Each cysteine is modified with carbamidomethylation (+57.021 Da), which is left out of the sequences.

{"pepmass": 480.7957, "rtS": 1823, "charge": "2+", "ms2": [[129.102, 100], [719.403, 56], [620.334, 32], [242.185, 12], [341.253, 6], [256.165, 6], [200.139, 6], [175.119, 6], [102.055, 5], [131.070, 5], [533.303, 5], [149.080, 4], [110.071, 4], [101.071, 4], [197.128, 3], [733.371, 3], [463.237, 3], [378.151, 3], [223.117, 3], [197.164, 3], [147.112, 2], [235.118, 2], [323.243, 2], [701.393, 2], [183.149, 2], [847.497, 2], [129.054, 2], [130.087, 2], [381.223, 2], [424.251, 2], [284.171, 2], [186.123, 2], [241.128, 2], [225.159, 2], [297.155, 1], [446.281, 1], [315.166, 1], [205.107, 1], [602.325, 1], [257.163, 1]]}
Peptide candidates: {"LKVSSTAVR": "99%"}
Mods: none | Elemental formula: C41H77N13O13 | Precursor mass error: +0.5 ppm | Explained intensity: 43% | Cleavages seen: 5 of 8 | Measured neutral mass: 959.577 Da
Peak assignments: y7 719.403; y6 620.334; b2 242.185; b3 341.253; y1 175.119; y5 533.303; b3-H2O 323.243; y7-H2O 701.393; y8 847.497; y8²⁺ 424.251; b2-NH3 225.159; y6-H2O 602.325; y2-NH3 257.163

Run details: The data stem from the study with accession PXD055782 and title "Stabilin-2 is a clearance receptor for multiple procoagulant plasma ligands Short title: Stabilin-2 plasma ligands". The sample material stems from Homo sapiens. Recorded for this sample: material: cultured cells incubated with human plasma; treatment: human plasma and biotin (TurboID proximity labeling); extract: streptavidin pull-down of biotinylated proteins. Protein cleavage by trypsin. Fragmentation was carried out by HCD, with Q Exactive as the instrument.